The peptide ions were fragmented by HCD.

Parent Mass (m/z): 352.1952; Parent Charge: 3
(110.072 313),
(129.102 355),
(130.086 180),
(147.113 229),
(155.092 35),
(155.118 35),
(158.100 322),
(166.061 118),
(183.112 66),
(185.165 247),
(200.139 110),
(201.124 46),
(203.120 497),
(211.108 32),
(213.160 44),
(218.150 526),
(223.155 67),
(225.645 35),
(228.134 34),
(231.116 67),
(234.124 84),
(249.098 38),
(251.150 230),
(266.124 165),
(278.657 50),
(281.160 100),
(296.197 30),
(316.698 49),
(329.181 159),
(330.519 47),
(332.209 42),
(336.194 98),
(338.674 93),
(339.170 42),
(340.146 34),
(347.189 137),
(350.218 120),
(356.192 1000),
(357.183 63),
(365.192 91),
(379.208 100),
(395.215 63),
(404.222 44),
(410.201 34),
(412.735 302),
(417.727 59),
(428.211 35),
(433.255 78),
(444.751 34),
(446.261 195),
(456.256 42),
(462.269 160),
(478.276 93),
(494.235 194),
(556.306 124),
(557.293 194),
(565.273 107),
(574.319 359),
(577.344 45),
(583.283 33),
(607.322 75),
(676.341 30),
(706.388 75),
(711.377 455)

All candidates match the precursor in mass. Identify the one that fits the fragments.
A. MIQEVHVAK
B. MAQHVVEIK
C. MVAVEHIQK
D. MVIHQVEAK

D, i.e. MVIHQVEAK.

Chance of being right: 99%
Identified fragments: 110.072 = imm. H; 129.102 = y1-H2O; 130.086 = y1-NH3; 147.113 = y1; 185.165 = internal-VI-CO; 200.139 = y2-H2O; 201.124 = y2-NH3; 203.120 = a2; 213.160 = internal-VI; 218.150 = y2; 223.155 = internal-IH-CO; 228.134 = internal-QV; 231.116 = b2; 251.150 = internal-IH; 266.124 = internal-HQ; 278.657 = y5-H2O^2+; 329.181 = y3-H2O; 347.189 = y3; 350.218 = internal-VIH; 356.192 = y6^2+; 365.192 = internal-HQV; 379.208 = internal-IHQ; 404.222 = y7-NH3^2+; 412.735 = y7^2+; 428.211 = internal-QVEA; 446.261 = y4; 462.269 = y8^2+; 478.276 = internal-VIHQ; 494.235 = internal-HQVE; 556.306 = y5-H2O; 557.293 = y5-NH3; 574.319 = y5; 711.377 = y6